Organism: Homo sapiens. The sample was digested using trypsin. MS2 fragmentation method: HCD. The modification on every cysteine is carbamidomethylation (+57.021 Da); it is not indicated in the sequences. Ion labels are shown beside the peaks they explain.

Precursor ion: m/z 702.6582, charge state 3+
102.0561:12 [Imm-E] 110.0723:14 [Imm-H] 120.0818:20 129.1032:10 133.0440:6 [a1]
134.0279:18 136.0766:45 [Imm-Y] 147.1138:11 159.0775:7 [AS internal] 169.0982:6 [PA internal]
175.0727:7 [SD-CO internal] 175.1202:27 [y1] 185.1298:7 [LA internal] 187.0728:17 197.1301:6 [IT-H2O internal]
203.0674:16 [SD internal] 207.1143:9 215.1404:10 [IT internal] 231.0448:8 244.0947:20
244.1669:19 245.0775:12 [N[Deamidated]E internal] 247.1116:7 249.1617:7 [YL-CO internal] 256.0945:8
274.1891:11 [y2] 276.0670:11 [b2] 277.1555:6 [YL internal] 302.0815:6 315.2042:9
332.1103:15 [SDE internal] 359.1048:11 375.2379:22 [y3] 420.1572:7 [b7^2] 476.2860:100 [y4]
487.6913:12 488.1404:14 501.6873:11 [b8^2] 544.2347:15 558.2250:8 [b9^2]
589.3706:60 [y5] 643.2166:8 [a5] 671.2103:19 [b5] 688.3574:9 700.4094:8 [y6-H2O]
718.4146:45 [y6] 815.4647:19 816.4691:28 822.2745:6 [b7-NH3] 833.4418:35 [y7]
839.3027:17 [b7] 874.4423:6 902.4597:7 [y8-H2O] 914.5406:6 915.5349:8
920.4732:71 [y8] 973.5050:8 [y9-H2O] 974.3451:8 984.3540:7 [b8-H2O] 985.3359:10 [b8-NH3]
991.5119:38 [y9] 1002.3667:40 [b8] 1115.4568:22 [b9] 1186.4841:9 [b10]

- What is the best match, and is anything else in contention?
  CN[Deamidated]EEHPAYLASDEITTVR 99%

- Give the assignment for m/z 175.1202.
  The signal at m/z 175.1202 corresponds to y1, namely the last residue (R), charge 1+.

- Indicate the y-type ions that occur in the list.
  y1, y2, y3, y4, y5, y6, y7, y8 and y9.

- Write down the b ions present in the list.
  b2, b5, b7, b8, b9 and b10.